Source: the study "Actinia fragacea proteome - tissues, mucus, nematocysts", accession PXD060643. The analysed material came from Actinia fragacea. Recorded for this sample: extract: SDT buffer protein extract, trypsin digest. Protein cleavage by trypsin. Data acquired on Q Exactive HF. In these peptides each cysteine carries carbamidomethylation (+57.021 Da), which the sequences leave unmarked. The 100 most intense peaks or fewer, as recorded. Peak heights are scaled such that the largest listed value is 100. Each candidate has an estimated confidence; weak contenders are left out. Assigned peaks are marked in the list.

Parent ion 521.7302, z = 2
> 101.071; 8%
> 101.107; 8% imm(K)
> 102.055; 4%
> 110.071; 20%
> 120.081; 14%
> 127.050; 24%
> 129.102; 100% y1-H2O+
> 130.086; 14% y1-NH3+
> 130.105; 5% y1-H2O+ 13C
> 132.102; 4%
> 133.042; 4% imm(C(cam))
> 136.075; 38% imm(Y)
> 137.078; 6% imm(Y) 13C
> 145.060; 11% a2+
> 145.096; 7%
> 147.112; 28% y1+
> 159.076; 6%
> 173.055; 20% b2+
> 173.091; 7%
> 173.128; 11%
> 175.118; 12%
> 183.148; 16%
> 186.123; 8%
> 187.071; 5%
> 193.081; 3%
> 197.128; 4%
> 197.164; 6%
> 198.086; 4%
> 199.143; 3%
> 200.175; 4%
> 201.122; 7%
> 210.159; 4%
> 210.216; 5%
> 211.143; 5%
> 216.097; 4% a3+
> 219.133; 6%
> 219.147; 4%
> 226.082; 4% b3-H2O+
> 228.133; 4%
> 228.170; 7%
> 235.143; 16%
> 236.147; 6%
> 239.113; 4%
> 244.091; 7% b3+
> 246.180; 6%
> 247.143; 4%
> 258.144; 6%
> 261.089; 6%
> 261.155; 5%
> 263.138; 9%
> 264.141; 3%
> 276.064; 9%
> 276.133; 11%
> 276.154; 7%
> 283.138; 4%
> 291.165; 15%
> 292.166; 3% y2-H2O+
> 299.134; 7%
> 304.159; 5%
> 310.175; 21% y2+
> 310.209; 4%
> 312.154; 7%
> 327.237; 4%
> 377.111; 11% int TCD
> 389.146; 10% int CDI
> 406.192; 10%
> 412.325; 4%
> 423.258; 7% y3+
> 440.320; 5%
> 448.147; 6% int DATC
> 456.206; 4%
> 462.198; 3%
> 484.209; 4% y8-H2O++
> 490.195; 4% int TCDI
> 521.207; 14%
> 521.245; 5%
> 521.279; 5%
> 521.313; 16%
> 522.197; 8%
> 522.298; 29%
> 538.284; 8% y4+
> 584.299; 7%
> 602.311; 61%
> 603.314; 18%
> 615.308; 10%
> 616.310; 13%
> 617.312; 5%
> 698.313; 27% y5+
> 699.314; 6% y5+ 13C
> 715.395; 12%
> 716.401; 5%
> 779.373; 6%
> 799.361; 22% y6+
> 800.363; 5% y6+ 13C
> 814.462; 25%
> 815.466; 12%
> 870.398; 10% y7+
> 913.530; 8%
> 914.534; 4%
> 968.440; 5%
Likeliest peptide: GDATCDIYK (confidence 0.99)
Modifications: only the fixed ones; Mass error: +2.0 ppm; Matched intensity: 38%; Bond coverage: 7 of 8; Protein: Chymotrypsin-C-like (LOC116305895, A0A6P8J215); Protein positions: 293-301; Specificity: one end was not made by the enzyme; Order not shown by the fragments: G1-D2